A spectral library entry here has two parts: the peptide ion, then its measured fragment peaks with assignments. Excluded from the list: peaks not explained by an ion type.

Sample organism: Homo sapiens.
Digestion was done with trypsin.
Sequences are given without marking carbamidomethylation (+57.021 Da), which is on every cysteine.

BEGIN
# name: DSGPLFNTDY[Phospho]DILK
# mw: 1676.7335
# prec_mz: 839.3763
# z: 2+
MZ|height|label
357.140|12|b4+
373.278|7|y3+
415.234|6|internal GPLF
470.220|12|b5+
617.290|30|b6+
701.319|9|y11-NH3++
709.834|44|y11++
714.305|14|b7-NH3+
738.338|9|y12++
830.375|8|precursor-H2O++
830.875|8|precursor-NH3++
846.366|12|y6+
947.409|7|b9+
1043.445|7|y8-H2O+
1061.449|100|y8+
1208.531|13|y9+
1209.528|14|y9+ isotope
END
Est. probability: 99%